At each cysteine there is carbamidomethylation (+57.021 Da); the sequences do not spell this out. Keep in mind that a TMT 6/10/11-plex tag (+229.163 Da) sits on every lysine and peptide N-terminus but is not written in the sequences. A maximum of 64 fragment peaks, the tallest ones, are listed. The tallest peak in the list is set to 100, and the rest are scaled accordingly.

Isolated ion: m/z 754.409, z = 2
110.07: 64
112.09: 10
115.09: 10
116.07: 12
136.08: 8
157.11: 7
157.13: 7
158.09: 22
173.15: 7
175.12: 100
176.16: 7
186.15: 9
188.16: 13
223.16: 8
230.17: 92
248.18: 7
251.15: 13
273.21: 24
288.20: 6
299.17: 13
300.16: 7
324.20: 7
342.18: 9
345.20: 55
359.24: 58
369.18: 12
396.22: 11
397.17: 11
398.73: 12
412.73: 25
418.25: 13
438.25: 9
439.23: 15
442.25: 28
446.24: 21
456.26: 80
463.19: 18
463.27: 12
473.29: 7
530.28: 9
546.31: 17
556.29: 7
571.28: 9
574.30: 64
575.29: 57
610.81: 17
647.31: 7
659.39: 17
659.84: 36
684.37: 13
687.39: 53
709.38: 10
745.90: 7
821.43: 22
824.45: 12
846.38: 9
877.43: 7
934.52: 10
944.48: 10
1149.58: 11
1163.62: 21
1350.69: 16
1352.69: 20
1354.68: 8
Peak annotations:
y1: 175.12
y2: 288.20
y3: 359.24
y4: 456.26
y5: 571.28
y6: 684.37
y7: 821.43
y8: 934.52
y10: 1163.62
b1: 345.20
b2: 446.24
b3: 574.30
b4: 687.39
b5: 824.45
b5^2+: 412.73
b8: 1149.58
b8^2+: 575.29
b9^2+: 610.81
y1-18: 157.11
y1-17: 158.09
y4-18: 438.25
y4-17: 439.23
b3-18: 556.29
a2: 418.25
a3: 546.31
a4: 659.39
parent-17^2+: 745.90
int. LH-28: 223.16
int. LH: 251.15
int. LDD(-18.01)A: 397.17
int. HLDD(-18.01): 463.19
imm(H): 110.07
imm(R-17): 112.09
cleaved tag: 230.17
Best candidate: DTQLHLDD(-18.01)ALR
How sure: 90%
Cleavages seen: 10 of 10
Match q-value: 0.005
Observed mass: 1506.803 Da

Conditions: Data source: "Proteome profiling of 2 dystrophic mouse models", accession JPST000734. The sample was sourced from Mus musculus. Conditions of this sample: strain: C57BL/6 background; material: tibialis anterior muscle; health: mixed: healthy and Duchenne muscular dystrophy models; time: 80 weeks of age; multiplexed genotypes: wild type, mdx, mdx52 (3 mice each); fraction: IEF fraction 30. The sample was digested using trypsin. Acquisition: HCD on Q Exactive.